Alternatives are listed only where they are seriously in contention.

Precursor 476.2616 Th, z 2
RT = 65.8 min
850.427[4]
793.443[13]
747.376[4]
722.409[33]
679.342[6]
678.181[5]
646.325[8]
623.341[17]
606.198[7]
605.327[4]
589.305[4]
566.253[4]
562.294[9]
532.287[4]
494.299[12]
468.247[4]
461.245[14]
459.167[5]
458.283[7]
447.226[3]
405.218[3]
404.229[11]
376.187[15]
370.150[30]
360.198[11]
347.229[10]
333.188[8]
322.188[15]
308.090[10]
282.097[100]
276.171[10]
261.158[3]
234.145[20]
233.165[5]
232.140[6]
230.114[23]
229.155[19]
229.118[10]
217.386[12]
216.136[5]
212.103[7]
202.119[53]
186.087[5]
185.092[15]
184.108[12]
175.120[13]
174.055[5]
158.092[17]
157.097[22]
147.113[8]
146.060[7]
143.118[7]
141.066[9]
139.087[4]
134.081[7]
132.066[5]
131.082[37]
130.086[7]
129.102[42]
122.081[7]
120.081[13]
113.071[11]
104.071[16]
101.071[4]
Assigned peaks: y1+ +K at 147.113, y2+ +S at 234.145, y3+ +L at 347.229, y4+ +F at 494.299, y5+ +E at 623.341, y6+ +V at 722.409, y7+ +A at 793.443, b2+ +[Carbamidomethyl]-TA at 230.114, y1-H2O+ at 129.102, y1-NH3+ at 130.086, y2-H2O+ at 216.136, y5-H2O+ at 605.327, b2-H2O+ at 212.103, a1+ at 131.082, a2+ at 202.119, internal-VEF at 376.187, internal-AVEF at 447.226, F immonium at 120.081
Likeliest peptide: [Carbamidomethyl]-TAVEFLSK
Estimated probability: 85%
Molecular formula: C43H70N10O14; Monoisotopic mass: 950.5073 Da; Error: +1.4 ppm; Share of listed intensity explained: 39%; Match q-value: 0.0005; Source protein: ATP-dependent RNA helicase DHX30 (DHX30, Q7L2E3); Position in protein: 831-838; Taxon: Homo sapiens; Residues the ladder does not order: none

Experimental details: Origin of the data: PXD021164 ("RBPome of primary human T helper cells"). The sample was taken from Homo sapiens. Experimental condition: material: CD4+ T helper cells (TH0 culture); treatment: UV crosslinking; extract: oligo-dT RNA interactome capture eluate, RNase treated. Proteins were subjected to digestion with trypsin. Acquisition: HCD on Q Exactive HF.